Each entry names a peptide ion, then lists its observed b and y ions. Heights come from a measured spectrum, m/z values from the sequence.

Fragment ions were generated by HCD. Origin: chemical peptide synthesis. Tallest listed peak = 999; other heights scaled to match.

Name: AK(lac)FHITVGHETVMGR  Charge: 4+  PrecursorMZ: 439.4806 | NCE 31
175.119; I=999 <y_1>
232.140; I=226 <y_2>
272.160; I=437 <b_2>
278.648; I=142 <b_4²⁺>
355.194; I=198 <b_9³⁺>
362.850; I=22 <y_10³⁺>
363.181; I=593 <y_3>
398.208; I=404 <b_10³⁺>
400.545; I=19 <y_11³⁺>
415.203; I=312 <y_7²⁺>
419.229; I=144 <b_3>
431.891; I=51 <b_11³⁺>
443.714; I=349 <y_8²⁺>
446.231; I=201 <y_12³⁺>
462.249; I=549 <y_4>
463.758; I=44 <b_8²⁺>
493.248; I=139 <y_9²⁺>
495.254; I=260 <y_13³⁺>
532.288; I=198 <b_9²⁺>
543.772; I=379 <y_10²⁺>
556.288; I=550 <b_4>
561.959; I=132 <y_14³⁺>
563.297; I=726 <y_5>
596.809; I=26 <b_10²⁺>
600.314; I=519 <y_11²⁺>
668.843; I=47 <y_12²⁺>
692.340; I=439 <y_6>
742.377; I=7 <y_13²⁺>
762.387; I=11 <b_13²⁺>
770.420; I=24 <b_6>
886.420; I=321 <y_8>
926.509; I=75 <b_8>
985.488; I=38 <y_9>
1086.536; I=37 <y_10>
1199.620; I=4 <y_11>

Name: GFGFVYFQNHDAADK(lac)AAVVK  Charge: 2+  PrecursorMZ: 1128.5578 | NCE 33
147.113; I=782 <y_1>
205.097; I=510 <b_2>
246.181; I=932 <y_2>
262.119; I=999 <b_3>
345.250; I=356 <y_3>
409.187; I=592 <b_4>
416.287; I=619 <y_4>
487.324; I=416 <y_5>
508.255; I=457 <b_5>
671.319; I=183 <b_6>
687.440; I=432 <y_6>
793.402; I=217 <y_14²⁺>
802.467; I=174 <y_7>
818.387; I=191 <b_7>
874.934; I=269 <y_15²⁺>
924.468; I=200 <y_16²⁺>
944.541; I=322 <y_9>
1059.568; I=300 <y_10>
1196.627; I=419 <y_11>
1310.670; I=408 <y_12>
1312.575; I=144 <b_11>
1383.612; I=384 <b_12>
1438.729; I=289 <y_13>
1569.676; I=467 <b_14>
1585.797; I=359 <y_14>
1748.860; I=249 <y_15>
1840.829; I=164 <b_16>

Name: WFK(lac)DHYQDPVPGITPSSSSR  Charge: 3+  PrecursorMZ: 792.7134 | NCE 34
175.119; I=999 <y_1>
262.151; I=168 <y_2>
310.654; I=25 <y_6²⁺>
436.215; I=25 <y_4>
494.757; I=108 <y_10²⁺>
523.247; I=35 <y_5>
596.757; I=61 <b_8²⁺>
620.300; I=486 <y_6>
721.348; I=236 <y_7>
786.357; I=36 <b_5>
834.432; I=81 <y_8>
891.453; I=157 <y_9>
949.420; I=99 <b_6>
988.506; I=908 <y_10>
1077.479; I=62 <b_7>
1095.527; I=36 <y_19²⁺>
1192.506; I=255 <b_8>
1289.559; I=33 <b_9>
1388.627; I=111 <b_10>

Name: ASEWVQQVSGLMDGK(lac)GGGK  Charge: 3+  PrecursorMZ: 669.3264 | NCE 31
131.081; I=212 <y_3²⁺>
147.113; I=501 <y_1>
159.076; I=93 <b_2>
204.134; I=38 <y_2>
261.156; I=154 <y_3>
288.119; I=258 <b_3>
318.177; I=387 <y_4>
411.195; I=147 <y_8²⁺>
474.198; I=145 <b_4>
518.293; I=46 <y_5>
539.763; I=21 <y_11²⁺>
573.267; I=303 <b_5>
575.315; I=679 <y_6>
690.342; I=974 <y_7>
701.325; I=110 <b_6>
766.891; I=8 <y_15²⁺>
821.382; I=999 <y_8>
829.384; I=334 <b_7>
928.452; I=195 <b_8>
934.466; I=108 <y_9>
991.488; I=384 <y_10>
1015.484; I=15 <b_9>
1072.506; I=80 <b_10>
1078.520; I=466 <y_11>
1177.588; I=92 <y_12>
1305.647; I=13 <y_13>

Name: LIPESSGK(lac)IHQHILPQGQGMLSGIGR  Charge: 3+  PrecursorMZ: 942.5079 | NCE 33
175.119; I=79 <y_1>
227.175; I=69 <b_2>
232.140; I=49 <y_2>
402.246; I=25 <y_4>
489.278; I=64 <y_5>
600.811; I=334 <y_12²⁺>
602.362; I=72 <y_6>
657.353; I=76 <y_13²⁺>
700.370; I=298 <b_12²⁺>
733.403; I=42 <y_7>
790.424; I=116 <y_8>
846.454; I=29 <y_16²⁺>
914.984; I=65 <y_17²⁺>
918.483; I=63 <y_9>
971.526; I=59 <y_18²⁺>
975.504; I=244 <y_10>
1100.094; I=80 <y_20²⁺>
1103.563; I=48 <y_11>
1143.610; I=70 <y_21²⁺>
1187.126; I=225 <y_22²⁺>
1200.615; I=999 <y_12>
1251.648; I=73 <y_23²⁺>
1300.174; I=487 <y_24²⁺>
1313.699; I=292 <y_13>
1399.733; I=205 <b_12>
1426.783; I=62 <y_14>
1563.842; I=84 <y_15>
1691.901; I=29 <y_16>

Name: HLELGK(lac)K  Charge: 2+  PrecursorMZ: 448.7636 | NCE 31
147.113; I=413 <y_1>
251.150; I=999 <b_2>
347.229; I=180 <y_2>
380.193; I=109 <b_3>
404.250; I=338 <y_3>
493.277; I=218 <b_4>
517.334; I=317 <y_4>
550.298; I=102 <b_5>
646.377; I=656 <y_5>
750.414; I=225 <b_6>
759.461; I=515 <y_6>

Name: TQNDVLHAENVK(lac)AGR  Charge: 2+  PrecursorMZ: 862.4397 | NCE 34
175.119; I=111 <y_1>
230.114; I=340 <b_2>
232.140; I=74 <y_2>
303.178; I=105 <y_3>
344.156; I=57 <b_3>
459.183; I=362 <b_4>
503.294; I=122 <y_4>
527.275; I=210 <y_9²⁺>
558.252; I=102 <b_5>
583.817; I=44 <y_10²⁺>
602.362; I=52 <y_5>
633.352; I=27 <y_11²⁺>
671.336; I=36 <b_6>
690.865; I=36 <y_12²⁺>
716.405; I=193 <y_6>
747.887; I=66 <y_13²⁺>
808.395; I=97 <b_7>
845.448; I=266 <y_7>
879.432; I=69 <b_8>
916.485; I=769 <y_8>
1008.474; I=31 <b_9>
1053.544; I=999 <y_9>
1122.517; I=40 <b_10>
1166.628; I=588 <y_10>
1221.586; I=43 <b_11>
1265.696; I=136 <y_11>
1380.723; I=81 <y_12>
1421.702; I=31 <b_12>
1494.766; I=145 <y_13>

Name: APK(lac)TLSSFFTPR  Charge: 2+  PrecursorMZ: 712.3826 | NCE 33
169.097; I=105 <b_2>
175.119; I=96 <y_1>
272.172; I=151 <y_2>
369.213; I=522 <b_3>
373.219; I=94 <y_3>
470.261; I=96 <b_4>
520.288; I=51 <y_4>
583.345; I=29 <b_5>
628.338; I=21 <y_10²⁺>
667.356; I=100 <y_5>
676.864; I=364 <y_11²⁺>
754.388; I=190 <y_6>
841.420; I=527 <y_7>
954.504; I=519 <y_8>
1055.552; I=999 <y_9>
1255.668; I=384 <y_10>
1352.721; I=21 <y_11>

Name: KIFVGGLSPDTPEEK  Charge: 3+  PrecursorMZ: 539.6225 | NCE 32
147.113; I=290 <y_1>
242.186; I=71 <b_2>
244.665; I=17 <b_4²⁺>
251.629; I=86 <y_4²⁺>
273.176; I=30 <b_5²⁺>
276.155; I=295 <y_2>
302.153; I=101 <y_5²⁺>
401.745; I=72 <b_8²⁺>
405.198; I=50 <y_3>
408.193; I=999 <y_7²⁺>
451.709; I=33 <y_8²⁺>
488.323; I=74 <b_4>
502.251; I=439 <y_4>
508.251; I=20 <y_9²⁺>
545.345; I=29 <b_5>
602.366; I=491 <b_6>
603.298; I=385 <y_5>
671.356; I=8 <b_13²⁺>
688.341; I=3 <y_13²⁺>
715.450; I=521 <b_7>
718.325; I=398 <y_6>
802.482; I=206 <b_8>
815.378; I=689 <y_7>
902.410; I=174 <y_8>
1014.562; I=11 <b_10>
1015.494; I=13 <y_9>
1129.537; I=7 <y_11>

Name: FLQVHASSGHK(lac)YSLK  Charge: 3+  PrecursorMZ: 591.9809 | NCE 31
147.113; I=808 <y_1>
260.197; I=182 <y_2>
261.160; I=254 <b_2>
424.237; I=99 <y_6²⁺>
435.727; I=22 <b_8²⁺>
510.292; I=61 <y_4>
539.780; I=56 <y_9²⁺>
575.299; I=351 <y_10²⁺>
632.825; I=14 <b_11²⁺>
643.828; I=639 <y_11²⁺>
693.362; I=172 <y_12²⁺>
710.408; I=100 <y_5>
757.392; I=64 <y_13²⁺>
813.934; I=253 <y_14²⁺>
847.467; I=999 <y_6>
870.447; I=39 <b_8>
904.489; I=49 <y_7>
991.521; I=149 <y_8>
1078.553; I=115 <y_9>
1149.590; I=66 <y_10>
1286.649; I=10 <y_11>

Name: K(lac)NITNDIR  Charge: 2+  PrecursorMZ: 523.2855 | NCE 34
175.119; I=589 <y_1>
288.203; I=999 <y_2>
315.166; I=540 <b_2>
403.230; I=34 <y_3>
428.250; I=169 <b_3>
517.273; I=120 <y_4>
618.321; I=619 <y_5>
731.405; I=587 <y_6>
845.448; I=786 <y_7>

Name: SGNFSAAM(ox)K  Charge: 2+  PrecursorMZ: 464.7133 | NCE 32
145.061; I=807 <b_2>
147.113; I=502 <y_1>
259.104; I=731 <b_3>
294.148; I=328 <y_2>
335.665; I=42 <y_6²⁺>
365.185; I=398 <y_3>
392.687; I=15 <y_7²⁺>
406.172; I=132 <b_4>
436.222; I=479 <y_4>
523.254; I=999 <y_5>
564.241; I=12 <b_6>
635.278; I=36 <b_7>
670.323; I=572 <y_6>
784.366; I=159 <y_7>
841.387; I=76 <y_8>